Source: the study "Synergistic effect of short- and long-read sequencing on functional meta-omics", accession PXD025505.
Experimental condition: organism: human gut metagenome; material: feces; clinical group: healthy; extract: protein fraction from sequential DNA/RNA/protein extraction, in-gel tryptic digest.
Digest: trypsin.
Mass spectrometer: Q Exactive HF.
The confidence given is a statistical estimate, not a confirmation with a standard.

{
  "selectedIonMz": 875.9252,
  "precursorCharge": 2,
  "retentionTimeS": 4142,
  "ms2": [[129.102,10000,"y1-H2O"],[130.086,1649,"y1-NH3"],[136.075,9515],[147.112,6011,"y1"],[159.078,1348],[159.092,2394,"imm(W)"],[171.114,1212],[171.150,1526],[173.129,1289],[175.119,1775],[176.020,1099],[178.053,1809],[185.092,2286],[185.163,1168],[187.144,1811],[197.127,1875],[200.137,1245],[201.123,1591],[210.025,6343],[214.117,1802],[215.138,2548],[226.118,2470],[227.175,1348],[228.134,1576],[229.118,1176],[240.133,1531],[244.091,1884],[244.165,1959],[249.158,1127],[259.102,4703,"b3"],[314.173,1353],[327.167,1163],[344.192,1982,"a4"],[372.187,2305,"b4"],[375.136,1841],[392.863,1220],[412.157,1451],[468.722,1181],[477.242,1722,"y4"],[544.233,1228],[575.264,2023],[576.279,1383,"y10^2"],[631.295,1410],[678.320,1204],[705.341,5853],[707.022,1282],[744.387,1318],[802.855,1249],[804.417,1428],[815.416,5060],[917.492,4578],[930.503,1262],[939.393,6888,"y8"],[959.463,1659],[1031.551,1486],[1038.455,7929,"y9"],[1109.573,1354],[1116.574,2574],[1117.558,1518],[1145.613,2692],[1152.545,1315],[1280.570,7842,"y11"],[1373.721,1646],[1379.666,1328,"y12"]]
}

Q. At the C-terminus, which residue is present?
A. Lysine (K)

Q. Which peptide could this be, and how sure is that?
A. GSNLVEIVSTC(cam)NSGWK (0.99)

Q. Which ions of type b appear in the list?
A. b3 and b4.

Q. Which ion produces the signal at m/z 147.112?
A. You are looking at y1 at m/z 147.112, which corresponds to the last residue (K), charge 1+.